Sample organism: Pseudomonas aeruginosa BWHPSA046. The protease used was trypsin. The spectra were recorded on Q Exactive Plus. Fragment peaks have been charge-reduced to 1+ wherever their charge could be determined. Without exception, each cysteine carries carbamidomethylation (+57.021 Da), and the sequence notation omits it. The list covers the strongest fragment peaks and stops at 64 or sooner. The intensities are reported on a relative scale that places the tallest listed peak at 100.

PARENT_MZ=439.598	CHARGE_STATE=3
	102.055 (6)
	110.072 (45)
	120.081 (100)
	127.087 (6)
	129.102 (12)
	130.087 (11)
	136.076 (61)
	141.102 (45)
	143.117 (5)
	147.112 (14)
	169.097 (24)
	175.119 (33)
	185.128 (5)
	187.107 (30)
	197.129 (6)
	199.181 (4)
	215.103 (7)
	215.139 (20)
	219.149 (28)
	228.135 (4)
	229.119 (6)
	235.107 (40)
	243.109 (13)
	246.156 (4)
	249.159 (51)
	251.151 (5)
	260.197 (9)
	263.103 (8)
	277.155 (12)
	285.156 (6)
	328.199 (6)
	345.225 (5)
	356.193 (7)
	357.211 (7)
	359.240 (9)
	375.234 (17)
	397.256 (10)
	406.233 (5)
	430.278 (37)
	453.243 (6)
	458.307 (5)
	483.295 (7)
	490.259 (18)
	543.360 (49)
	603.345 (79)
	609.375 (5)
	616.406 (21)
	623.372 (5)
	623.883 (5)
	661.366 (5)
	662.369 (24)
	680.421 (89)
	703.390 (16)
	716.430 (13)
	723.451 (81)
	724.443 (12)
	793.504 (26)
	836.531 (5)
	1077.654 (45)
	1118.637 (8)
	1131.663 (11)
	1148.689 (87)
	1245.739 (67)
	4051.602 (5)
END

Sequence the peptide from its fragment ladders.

A precursor at m/z 439.598 with charge 3+ means a neutral mass of 1315.772 Da.

y series from the C-terminal end, starting value H2O + H+ (19.018):
y1 175.119: +156.101 = R
y2 246.156: +71.037 = A
y3 359.240: +113.084 = L/I
y4 430.278: +71.038 = A
y5 543.360: +113.082 = L/I
y6 680.421: +137.061 = H
y7 793.504: +113.083 = L/I
y? 1077.654: +284.150 = a gap consistent with Q + R
y? 1148.689: +71.035 = A
y? 1245.739: +97.050 = P
From the final y ion to the full peptide (MH+): 71.04 = A

Sequence with mass gaps: APA[284.150]LHLALAR. I and L are not distinguished.

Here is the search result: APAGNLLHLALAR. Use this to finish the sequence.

284.150: GNL, 284.148 by calculation
The whole peptide comes to 1315.772 Da, against 1315.772 measured.

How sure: high
Peaks accounted for:
  110.072 H immonium
  141.102 a2
  169.097 b2
  175.119 y1
  185.128 int(LA)
  228.135 int(NL)
  243.109 int(AGN)
  246.156 y2
  251.151 int(LH)
  285.156 int(GNL)
  356.193 int(AGNL)
  359.240 y3
  397.256 y7(2+)
  430.278 y4
  453.243 int(PAGNL)
  543.360 y5
  623.372 y12(2+)
  680.421 y6
  793.504 y7
  1077.654 y10
  1131.663 y11-17
  1148.689 y11
  1245.739 y12